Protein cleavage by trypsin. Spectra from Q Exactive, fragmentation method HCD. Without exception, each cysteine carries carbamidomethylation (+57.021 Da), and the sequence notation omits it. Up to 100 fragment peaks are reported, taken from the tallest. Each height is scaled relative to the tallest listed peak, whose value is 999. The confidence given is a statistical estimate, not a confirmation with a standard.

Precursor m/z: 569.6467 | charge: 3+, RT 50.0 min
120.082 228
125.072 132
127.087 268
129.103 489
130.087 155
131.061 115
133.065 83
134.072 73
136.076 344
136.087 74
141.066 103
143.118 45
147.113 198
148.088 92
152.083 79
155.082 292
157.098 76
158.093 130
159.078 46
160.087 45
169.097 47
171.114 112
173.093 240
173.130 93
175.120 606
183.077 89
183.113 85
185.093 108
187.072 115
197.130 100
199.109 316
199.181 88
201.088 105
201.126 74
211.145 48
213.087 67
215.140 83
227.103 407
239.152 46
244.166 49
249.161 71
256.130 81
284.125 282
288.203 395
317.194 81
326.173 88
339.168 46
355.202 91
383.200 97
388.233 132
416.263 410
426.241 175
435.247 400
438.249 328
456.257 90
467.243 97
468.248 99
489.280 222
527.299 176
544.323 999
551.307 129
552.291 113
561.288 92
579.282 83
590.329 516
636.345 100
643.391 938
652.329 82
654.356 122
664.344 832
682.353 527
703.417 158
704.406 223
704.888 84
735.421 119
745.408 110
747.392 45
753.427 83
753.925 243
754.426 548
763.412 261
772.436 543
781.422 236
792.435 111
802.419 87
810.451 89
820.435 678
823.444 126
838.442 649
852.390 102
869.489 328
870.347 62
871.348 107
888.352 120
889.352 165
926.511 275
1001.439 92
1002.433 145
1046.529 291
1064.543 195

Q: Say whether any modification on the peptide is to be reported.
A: No modifications to list.

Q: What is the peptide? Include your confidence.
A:
  EAVRPEVGPEVQQLR - high

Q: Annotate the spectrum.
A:
y4: 544.323
y5: 643.391
b6-H2O: 664.344
b8-H2O: 820.435
b8: 838.442
y1: 175.120
y6-H2O: 754.426
y6: 772.436
b6: 682.353
VG-CO internal: 129.103
y3: 416.263
PE internal: 227.103
y7++: 435.247
y2: 288.203
y7: 869.489
b4-H2O: 438.249
PE-CO internal: 199.109
GP internal: 155.082
b10-H2O: 1046.529
GPE internal: 284.125
y8: 926.511
GP-CO internal: 127.087
b7-H2O: 763.412
y13++: 753.925
a2: 173.093
b7: 781.422
b10: 1064.543
y4-NH3: 527.299
y7-H2O++: 426.241
y1-NH3: 158.093
a6: 654.356
AV internal: 171.114
y13-NH3++: 745.408
b2: 201.088
b9++: 468.248
b4: 456.257
b2-H2O: 183.077
a8: 810.451
PEV internal: 326.173
a7: 753.427
VG internal: 157.098
AV-CO internal: 143.118

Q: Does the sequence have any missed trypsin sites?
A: None.

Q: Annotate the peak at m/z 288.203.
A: At m/z 288.203 the ion is y2, which denotes the last 2 residues (LR), charge 1+.